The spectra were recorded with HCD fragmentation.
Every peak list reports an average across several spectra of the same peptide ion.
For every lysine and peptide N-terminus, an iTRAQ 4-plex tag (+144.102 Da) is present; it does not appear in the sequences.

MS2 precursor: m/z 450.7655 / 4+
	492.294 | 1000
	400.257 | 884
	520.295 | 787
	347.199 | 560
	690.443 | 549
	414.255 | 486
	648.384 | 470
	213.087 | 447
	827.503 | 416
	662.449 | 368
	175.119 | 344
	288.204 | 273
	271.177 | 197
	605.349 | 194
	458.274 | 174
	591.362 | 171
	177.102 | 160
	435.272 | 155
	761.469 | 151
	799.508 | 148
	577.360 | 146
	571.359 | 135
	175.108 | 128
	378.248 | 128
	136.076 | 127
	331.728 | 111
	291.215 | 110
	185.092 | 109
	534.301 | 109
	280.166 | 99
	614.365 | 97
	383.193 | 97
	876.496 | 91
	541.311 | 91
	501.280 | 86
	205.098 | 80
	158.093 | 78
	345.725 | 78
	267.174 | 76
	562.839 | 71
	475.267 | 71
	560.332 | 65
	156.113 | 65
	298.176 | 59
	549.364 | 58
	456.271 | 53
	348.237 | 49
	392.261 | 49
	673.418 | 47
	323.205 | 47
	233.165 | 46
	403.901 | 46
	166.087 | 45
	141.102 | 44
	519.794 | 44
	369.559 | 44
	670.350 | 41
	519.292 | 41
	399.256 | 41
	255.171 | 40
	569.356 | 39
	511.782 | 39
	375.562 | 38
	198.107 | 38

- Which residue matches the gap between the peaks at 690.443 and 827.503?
  The residue mass of histidine (H) is 137.059, which matches the gap of 137.060.

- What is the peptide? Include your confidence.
  RLYLHPDIGVGFLR
Confidence in the match: 99%

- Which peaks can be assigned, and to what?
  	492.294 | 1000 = y4
	400.257 | 884 = ?
	520.295 | 787 = b7(2+)
	347.199 | 560 = b7(3+)
	690.443 | 549 = b4
	414.255 | 486 = b5(2+)
	648.384 | 470 = y6
	213.087 | 447 = internal PD
	827.503 | 416 = b5
	662.449 | 368 = a4
	175.119 | 344 = y1
	288.204 | 273 = y2
	271.177 | 197 = y2-NH3
	605.349 | 194 = b9(2+)
	458.274 | 174 = ?
	591.362 | 171 = y5
	177.102 | 160 = internal GF-CO
	435.272 | 155 = y3
	761.469 | 151 = y7
	799.508 | 148 = a5
	577.360 | 146 = b3
	571.359 | 135 = ?
	175.108 | 128 = ?
	378.248 | 128 = ?
	136.076 | 127 = imm(Y)
	331.728 | 111 = ?
	291.215 | 110 = ?
	185.092 | 109 = internal PD-CO
	534.301 | 109 = ?
	280.166 | 99 = ?
	614.365 | 97 = ?
	383.193 | 97 = internal PDIG
	876.496 | 91 = y8
	541.311 | 91 = ?
	501.280 | 86 = ?
	205.098 | 80 = internal GF
	158.093 | 78 = y1-NH3
	345.725 | 78 = b4(2+)
	267.174 | 76 = ?
	562.839 | 71 = ?
	475.267 | 71 = y4-NH3
	560.332 | 65 = b3-NH3
	156.113 | 65 = ?
	298.176 | 59 = ?
	549.364 | 58 = a3
	456.271 | 53 = ?
	348.237 | 49 = ?
	392.261 | 49 = ?
	673.418 | 47 = b4-NH3
	323.205 | 47 = ?
	233.165 | 46 = ?
	403.901 | 46 = b9(3+)
	166.087 | 45 = ?
	141.102 | 44 = ?
	519.794 | 44 = ?
	369.559 | 44 = ?
	670.350 | 41 = ?
	519.292 | 41 = ?
	399.256 | 41 = ?
	255.171 | 40 = ?
	569.356 | 39 = ?
	511.782 | 39 = b7-NH3(2+)
	375.562 | 38 = ?
	198.107 | 38 = ?

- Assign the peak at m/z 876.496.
  The ion y8 accounts for m/z 876.496: the last 8 residues (DIGVGFLR), charge 1+.

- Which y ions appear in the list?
  y1, y2, y3, y4, y5, y6, y7 and y8.

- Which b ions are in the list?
  b3, b4, b5, b7 and b9.